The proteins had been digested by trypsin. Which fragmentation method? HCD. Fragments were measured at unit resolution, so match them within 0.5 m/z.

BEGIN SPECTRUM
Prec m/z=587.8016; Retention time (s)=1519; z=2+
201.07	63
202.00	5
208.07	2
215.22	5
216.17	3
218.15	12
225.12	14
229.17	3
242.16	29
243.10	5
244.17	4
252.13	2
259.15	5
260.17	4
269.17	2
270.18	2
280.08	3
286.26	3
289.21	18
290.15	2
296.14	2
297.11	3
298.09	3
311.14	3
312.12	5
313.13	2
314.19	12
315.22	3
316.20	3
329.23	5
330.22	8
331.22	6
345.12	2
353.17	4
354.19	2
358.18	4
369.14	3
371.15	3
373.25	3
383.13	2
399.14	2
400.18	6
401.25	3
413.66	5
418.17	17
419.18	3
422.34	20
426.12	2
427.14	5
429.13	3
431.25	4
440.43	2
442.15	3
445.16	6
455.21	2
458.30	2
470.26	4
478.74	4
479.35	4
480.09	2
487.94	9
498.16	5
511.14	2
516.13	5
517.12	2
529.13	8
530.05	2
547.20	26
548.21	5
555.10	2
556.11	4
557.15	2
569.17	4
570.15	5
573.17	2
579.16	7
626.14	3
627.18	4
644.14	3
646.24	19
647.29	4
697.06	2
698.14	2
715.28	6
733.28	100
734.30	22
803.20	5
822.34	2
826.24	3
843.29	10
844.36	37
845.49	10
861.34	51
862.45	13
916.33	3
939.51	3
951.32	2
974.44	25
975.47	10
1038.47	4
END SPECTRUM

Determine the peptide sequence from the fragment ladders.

For the precursor at m/z 587.8016 in charge state 2+, the neutral mass is 1173.589 Da.

y series | from C-terminus | start H2O + H+ (19.018):
y2 218.15: +199.13 = possibly A + K/Q
y3 289.21: +71.06 = A
y4 418.17: +128.96 = E
y5 547.20: +129.03 = E
y6 646.24: +99.04 = V
y7 733.28: +87.04 = S
y8 861.34: +128.06 = K/Q
y9 974.44: +113.10 = L/I
Whole peptide (MH+) minus the last y ion: 200.16 = possibly A + E, or L/I + S, or T + V

From a start of one proton (1.007), the b ions read from the N-terminal end:
b2 201.07: +200.06 = possibly A + E, or L/I + S, or T + V
b3 314.19: +113.12 = L/I
b4 442.15: +127.96 = K/Q

Together the steps give [200.06]L(K/Q)SVEEA[199.13], with each open stretch written as its mass. L is written for L/I.

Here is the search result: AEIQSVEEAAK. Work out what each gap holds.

AE weighs 200.080, for the gap of 200.06.
AK weighs 199.132, for the gap of 199.13.
The whole peptide comes to 1173.588 Da, against 1173.589 measured.

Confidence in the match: 99%
Fragment ions: 201.07 [b2], 218.15 [y2], 289.21 [y3], 296.14 [b3-H2O], 314.19 [b3], 400.18 [y4-H2O], 418.17 [y4], 419.18 [y4 13C], 422.34 [y8-H2O++], 442.15 [b4], 487.94 [y9++], 511.14 [b5-H2O], 547.20 [y5], 548.21 [y5 13C], 646.24 [y6], 647.29 [y6 13C], 715.28 [y7-H2O], 733.28 [y7], 734.30 [y7 13C], 843.29 [y8-H2O], 844.36 [y8-NH3], 845.49 [y8-NH3 13C], 861.34 [y8], 862.45 [y8 13C], 974.44 [y9], 975.47 [y9 13C]